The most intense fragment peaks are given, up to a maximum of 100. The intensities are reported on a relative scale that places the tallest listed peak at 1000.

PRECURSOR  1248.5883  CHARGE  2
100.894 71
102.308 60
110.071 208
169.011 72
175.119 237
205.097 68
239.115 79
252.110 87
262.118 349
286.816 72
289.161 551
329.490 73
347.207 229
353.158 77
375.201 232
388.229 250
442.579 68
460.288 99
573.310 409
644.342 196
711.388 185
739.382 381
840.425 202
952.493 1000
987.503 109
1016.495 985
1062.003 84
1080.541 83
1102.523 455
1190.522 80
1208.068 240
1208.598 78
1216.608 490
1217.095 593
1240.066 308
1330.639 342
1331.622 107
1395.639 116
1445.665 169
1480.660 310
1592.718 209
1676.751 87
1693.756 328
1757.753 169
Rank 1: GFGILNHTFDSYQPM(ox)QAGQVGGR (prob. 99%)
Mods: oxidation on M15
Elemental formula: C109H162N32O34S
Error: -1.3 ppm
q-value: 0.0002
Protein match: Large ribosomal subunit assembly factor BipA (bipA, O07631)
Position in protein: 463-485
Species: Bacillus subtilis
Precursor neutral mass: 2495.162 Da
Residues the ladder does not order: G1-F2, L5-H7, S11-Q13, P14-Q16, G18-Q19
Assignments:
m/z 110.071: immonium H
m/z 175.119: y1
m/z 205.097: b2
m/z 239.115: internal HT
m/z 252.110: internal NH
m/z 262.118: b3
m/z 289.161: y3
m/z 347.207: a4
m/z 353.158: internal NHT
m/z 375.201: b4
m/z 388.229: y4
m/z 573.310: y6
m/z 644.342: y7
m/z 711.388: a7
m/z 739.382: b7
m/z 840.425: b8
m/z 952.493: y10-64
m/z 987.503: b9
m/z 1016.495: y10
m/z 1102.523: b10
m/z 1240.066: parent-17(2+)
m/z 1330.639: y13-64
m/z 1445.665: y14-64
m/z 1480.660: b13

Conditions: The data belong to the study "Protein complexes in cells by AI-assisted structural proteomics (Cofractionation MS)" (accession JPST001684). Sample species: Bacillus subtilis subsp. subtilis str. 168. Sample details: strain: 168. Digestion of the proteins employed trypsin. Acquisition instrument: Q Exactive.